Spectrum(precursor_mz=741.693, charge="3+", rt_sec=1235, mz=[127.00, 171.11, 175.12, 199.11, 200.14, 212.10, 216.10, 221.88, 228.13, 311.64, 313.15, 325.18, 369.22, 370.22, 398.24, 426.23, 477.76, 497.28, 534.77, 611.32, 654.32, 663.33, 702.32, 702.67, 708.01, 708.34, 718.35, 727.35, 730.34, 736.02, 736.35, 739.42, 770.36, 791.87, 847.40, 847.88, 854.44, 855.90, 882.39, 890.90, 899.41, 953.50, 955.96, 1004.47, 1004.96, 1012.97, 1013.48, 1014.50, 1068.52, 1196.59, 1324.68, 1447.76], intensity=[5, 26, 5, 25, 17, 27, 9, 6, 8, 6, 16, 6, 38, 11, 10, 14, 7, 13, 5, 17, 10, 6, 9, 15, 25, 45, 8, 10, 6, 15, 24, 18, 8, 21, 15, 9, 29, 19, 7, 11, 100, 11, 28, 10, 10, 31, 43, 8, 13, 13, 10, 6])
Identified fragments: 175.12 y1 +R | 369.22 y3 +PP | 497.28 y4 +Q | 611.32 y5 +N | 739.42 y6 +K | 370.22 y6++ | 854.44 y7 +D | 953.50 y8 +V | 1068.52 y9 +D | 534.77 y9++ | 1196.59 y10 +Q | 727.35 y12++ +EQ | 791.87 y13++ +E | 855.90 y14++ +Q | 955.96 y16++ +LS | 1012.97 y17++ +N | 708.01 y18+++ +P | 199.11 b2 +TP | 313.15 b3 +N | 426.23 b4 +L | 770.36 b7 +SQE | 899.41 b8 +E | 654.32 y11-NH3++ | 718.35 y12-H2O++ | 847.40 y14-NH3++ | 890.90 y15-NH3++ | 1004.47 y17-NH3++ | 882.39 b8-NH3 | 171.11 a2 | 398.24 a4 | 736.02 p-NH3+++ | 200.14 NL-CO internal | 212.10 PN internal | 216.10 SQ internal | 228.13 NL internal | 708.34 y18+++ 13C | 736.35 p-NH3+++ 13C | 1013.48 y17++ 13C
Putative peptide: TPNLSQEEQQDVDKNQPPR
Conf.: 0.99
Formula: C91H147N29O36 | Calculated mass: 2222.0564 Da | Intensity explained: 88% | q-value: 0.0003 | Order not shown by the fragments: none

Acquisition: Cleaved with trypsin. Recorded with HCD fragmentation (instrument: Orbitrap Exploris 480).